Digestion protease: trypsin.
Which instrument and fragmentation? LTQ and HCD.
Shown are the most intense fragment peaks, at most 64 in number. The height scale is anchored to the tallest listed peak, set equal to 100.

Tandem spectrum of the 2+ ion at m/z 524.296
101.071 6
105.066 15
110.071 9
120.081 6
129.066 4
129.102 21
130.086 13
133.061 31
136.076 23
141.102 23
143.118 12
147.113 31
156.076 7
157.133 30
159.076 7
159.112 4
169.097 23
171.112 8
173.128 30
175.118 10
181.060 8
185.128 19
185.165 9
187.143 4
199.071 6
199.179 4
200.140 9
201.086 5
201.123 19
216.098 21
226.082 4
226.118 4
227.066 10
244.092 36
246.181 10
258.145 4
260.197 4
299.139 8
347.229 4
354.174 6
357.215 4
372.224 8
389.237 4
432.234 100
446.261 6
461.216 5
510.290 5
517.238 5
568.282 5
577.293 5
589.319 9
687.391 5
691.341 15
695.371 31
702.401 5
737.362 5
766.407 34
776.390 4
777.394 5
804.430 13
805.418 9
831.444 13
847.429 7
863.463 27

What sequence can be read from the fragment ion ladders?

A neutral mass of 1046.577 Da follows from the precursor at m/z 524.296 with charge 2+.

Start at 19.018 (water plus a proton) and follow the y series from the C-terminus:
y1 147.113: +128.095 = K
y2 260.197: +113.084 = L/I
y3 347.229: +87.032 = S
y4 510.290: +163.061 = Y
y6 695.371: +185.081 = maybe A + N, or G + Q; order not shown
y7 766.407: +71.036 = A
y8 863.463: +97.056 = P
The gap from the last y ion to the whole peptide (MH+) is 184.12, which corresponds to maybe A + L/I; order not shown

Sequence with mass gaps: (184.12 Da)PA(185.081 Da)YSLK. Read L as L or I.

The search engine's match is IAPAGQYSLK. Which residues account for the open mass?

- IA: calculated 184.121, observed 184.12
- GQ: calculated 185.080, observed 185.081
Calculated mass 1046.576 Da; observed 1046.577 Da.

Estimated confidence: firm
Fragment matches:
101.071: imm. Q
129.102: y1-H2O+
130.086: y1-NH3+
136.076: imm. Y
147.113: y1+
157.133: a2+
185.128: b2+
226.118: internal-PAG
260.197: y2+
347.229: y3+
354.174: internal-PAGQ
432.234: y8++
510.290: y4+
517.238: internal-PAGQY
695.371: y6+
766.407: y7+
863.463: y8+